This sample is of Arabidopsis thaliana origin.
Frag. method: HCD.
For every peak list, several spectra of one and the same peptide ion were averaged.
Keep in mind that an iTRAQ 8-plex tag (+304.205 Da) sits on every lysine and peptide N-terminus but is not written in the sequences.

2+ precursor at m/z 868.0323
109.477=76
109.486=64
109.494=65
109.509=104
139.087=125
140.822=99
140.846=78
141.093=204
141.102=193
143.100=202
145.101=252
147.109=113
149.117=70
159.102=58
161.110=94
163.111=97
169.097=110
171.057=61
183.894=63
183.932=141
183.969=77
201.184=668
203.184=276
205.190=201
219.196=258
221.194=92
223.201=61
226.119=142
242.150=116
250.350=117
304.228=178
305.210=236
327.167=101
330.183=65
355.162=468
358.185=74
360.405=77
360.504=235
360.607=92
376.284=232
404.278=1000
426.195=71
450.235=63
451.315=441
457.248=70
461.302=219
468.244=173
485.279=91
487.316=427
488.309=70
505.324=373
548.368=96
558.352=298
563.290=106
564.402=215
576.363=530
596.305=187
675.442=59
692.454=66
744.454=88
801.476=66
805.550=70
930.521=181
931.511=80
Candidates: {"VTAPAGELQLK": 0.99}
Modified residues: only the fixed ones
Molecular formula: C64[13C]14H135N19[15N]2O22
Theoretical neutral mass: 1734.0501 Da
Protein match: Ferredoxin-dependent glutamate synthase 1, chloroplastic/mitochondrial (GLU1, Q9ZNZ7)
Residues: 1552-1562
Order taken from the database: P4-A5
Peak annotations: y1 at 451.315, y2 at 564.402, y3 at 692.454, y4 at 805.550, b1 at 404.278, b2 at 505.324, b3 at 576.363, b5 at 744.454, b6 at 801.476, b7 at 930.521, y3-NH3 at 675.442, b2-H2O at 487.316, b3-H2O at 558.352, a1 at 376.284, a3 at 548.368, internal PAG at 226.119, internal PAGE at 355.162, internal PAGEL at 468.244, internal PAGELQ at 596.305, cleaved tag at 305.210, b7 M+1 at 931.511